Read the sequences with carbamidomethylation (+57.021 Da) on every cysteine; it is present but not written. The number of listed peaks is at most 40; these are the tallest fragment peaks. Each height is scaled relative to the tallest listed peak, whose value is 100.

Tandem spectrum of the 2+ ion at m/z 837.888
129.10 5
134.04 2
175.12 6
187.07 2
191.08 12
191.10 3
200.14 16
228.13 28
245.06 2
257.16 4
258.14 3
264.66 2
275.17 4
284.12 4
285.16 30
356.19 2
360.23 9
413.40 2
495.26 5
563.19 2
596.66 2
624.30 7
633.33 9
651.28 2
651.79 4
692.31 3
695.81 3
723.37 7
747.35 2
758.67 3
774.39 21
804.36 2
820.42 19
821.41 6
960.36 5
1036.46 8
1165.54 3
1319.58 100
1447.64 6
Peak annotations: 360.23 y3+ +GRK | 633.33 y6+ +GTD | 1036.46 y11+ | 1319.58 y14+ +PGE | 695.81 y15++ +A | 1447.64 y16+ +G | 228.13 b2+ +NL | 285.16 b3+ +G | 356.19 b4+ +A | 129.10 y1-H2O+ | 651.28 y14-H2O++ | 200.14 a2+ | 257.16 a3+ | 187.07 int GE | 284.12 int PGE
First choice: NLGAPGEGSSGDGTDGRK - highly likely, 90%
PTMs: none
Formula: C65H107N23O29
Calculated mass: 1673.7605 Da
Matched intensity: 64%
Bond coverage: 6 of 17
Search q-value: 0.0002
Protein's organism: Streptomyces rimosus
Observed mass: 1673.761 Da
Order taken from the database: N1-L2, P5-E7, G8-D12, G13-D15, G16-K18

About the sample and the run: The sample is from Streptomyces rimosus subsp. rimosus. Peptides were generated by digestion with trypsin. What were the spectra measured on? Q Exactive HF. Where isotope peaks gave a fragment's charge, it was converted to its singly charged m/z.